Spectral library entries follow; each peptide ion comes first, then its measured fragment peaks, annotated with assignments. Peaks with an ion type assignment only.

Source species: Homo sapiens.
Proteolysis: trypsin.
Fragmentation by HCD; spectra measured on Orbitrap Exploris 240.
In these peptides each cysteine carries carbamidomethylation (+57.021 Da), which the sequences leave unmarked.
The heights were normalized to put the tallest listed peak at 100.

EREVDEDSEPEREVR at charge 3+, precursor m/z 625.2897
102.06,18.4 "a1";
112.09,4.6 "imm(R-NH3)";
157.11,4.1 "y1-H2O";
158.09,3.8 "y1-NH3";
175.12,33.0 "y1";
189.09,5.5 "internal SE-CO";
217.08,4.7 "internal SE";
245.08,3.3 "internal DE";
269.12,9.9 "b2-NH3";
274.19,63.0 "y2";
280.17,18.9 "y4^2+";
286.15,4.7 "b2";
384.70,19.7 "y6-NH3^2+";
393.22,65.1 "y6^2+";
403.23,6.6 "y3";
486.27,11.5 "a4";
501.25,100.0 "y8^2+";
514.26,3.6 "b4";
558.76,12.6 "y9^2+";
582.27,34.2 "y14^3+";
611.28,8.7 "b5-H2O";
612.27,3.5 "b5-NH3";
614.28,4.4 "y10-H2O^2+";
614.78,4.5 "y10-NH3^2+";
619.28,42.3 "precursor-H2O^3+";
623.29,25.6 "y10^2+";
629.29,32.5 "b5";
680.80,13.3 "y11^2+";
730.33,10.7 "y12^2+";
736.32,10.1 "b12^2+";
758.33,8.1 "b6";
768.39,31.6 "y6-NH3";
786.36,5.4 "y13-NH3^2+";
791.83,4.3 "b13-H2O^2+";
792.33,4.9 "b13-NH3^2+";
794.87,11.8 "y13^2+";
795.36,17.8 "y13^2+ 13C";
800.84,29.0 "b13^2+";
850.37,6.4 "b14^2+";
855.34,9.5 "b7-H2O";
873.36,48.3 "b7";
896.45,6.8 "y7-H2O";
942.38,3.7 "b8-H2O";
960.38,6.1 "b8";
1061.44,5.7 "a9";
1089.43,9.0 "b9"
P(correct): 99%

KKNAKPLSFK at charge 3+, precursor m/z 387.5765
101.11,3.4 "a1";
120.08,12.3 "imm(F)";
129.10,100.0 "b2^2+";
130.09,24.8 "y1-NH3";
147.11,24.3 "y1";
277.18,6.4 "b5-NH3^2+";
280.16,3.5 "internal PLS-H2O";
294.18,6.8 "y2";
296.18,12.2 "y5^2+";
298.18,5.4 "internal PLS";
314.18,3.8 "internal KNA";
381.21,15.5 "y3";
381.90,5.5 "precursor-NH3^3+";
425.25,4.6 "b4-NH3";
442.28,13.7 "b4";
494.30,11.9 "y4";
508.30,5.7 "y9-NH3^2+";
516.81,4.8 "y9^2+";
517.31,5.1 "y9^2+ 13C";
591.35,21.0 "y5"
P(correct): 99%

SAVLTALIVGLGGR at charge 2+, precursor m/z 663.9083
158.09,13.5 "y1-NH3";
159.08,55.9 "b2";
175.12,18.4 "y1";
258.15,68.7 "b3";
289.16,17.7 "y3";
371.23,20.1 "b4";
402.24,21.4 "y4";
459.27,78.0 "y5";
525.30,19.4 "b6-H2O";
543.31,18.8 "b6";
558.33,98.5 "y6";
671.42,78.5 "y7";
784.50,83.7 "y8";
855.53,75.5 "y9";
956.59,100.0 "y10";
1069.67,36.9 "y11"
P(correct): 99%